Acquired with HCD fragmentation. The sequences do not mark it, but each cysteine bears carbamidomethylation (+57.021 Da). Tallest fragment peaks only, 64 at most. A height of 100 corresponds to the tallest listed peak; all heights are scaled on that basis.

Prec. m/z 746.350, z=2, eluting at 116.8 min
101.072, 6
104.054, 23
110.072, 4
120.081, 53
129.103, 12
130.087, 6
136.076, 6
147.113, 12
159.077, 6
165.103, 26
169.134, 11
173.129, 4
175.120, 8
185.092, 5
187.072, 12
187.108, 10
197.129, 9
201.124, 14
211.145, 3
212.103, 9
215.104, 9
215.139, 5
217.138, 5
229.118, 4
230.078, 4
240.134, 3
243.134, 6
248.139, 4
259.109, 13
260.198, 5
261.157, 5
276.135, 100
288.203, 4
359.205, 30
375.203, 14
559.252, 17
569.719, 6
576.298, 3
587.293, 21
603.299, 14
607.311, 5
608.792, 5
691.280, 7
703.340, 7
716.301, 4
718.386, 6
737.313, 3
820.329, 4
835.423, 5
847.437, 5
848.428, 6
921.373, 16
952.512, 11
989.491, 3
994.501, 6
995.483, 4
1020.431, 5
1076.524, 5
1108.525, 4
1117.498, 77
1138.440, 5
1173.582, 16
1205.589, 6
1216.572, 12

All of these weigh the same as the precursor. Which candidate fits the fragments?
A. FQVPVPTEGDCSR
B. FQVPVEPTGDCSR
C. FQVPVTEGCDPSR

C. Matched fragment ions of the b and y series: 9 for A, 9 for B and 12 for C.

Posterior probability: 0.99
Fragment annotation:
276.14 b(2)
1117.50 y(10)
120.08 Imm-F
359.21 y(3)
559.25 y(10)++
921.37 y(8)
375.20 b(3)
201.12 int(VT)
259.11 b(2)-NH3
1216.57 y(11)
187.07 int(EG)
169.13 int(VP-CO)
197.13 int(VP)
175.12 y(1)
691.28 y(6)
159.08 int(EG-CO)
101.07 Imm-Q
185.09 int(PS)
1020.43 y(9)
608.79 y(11)++
820.33 y(7)
248.14 a(2)
173.13 int(VT-CO)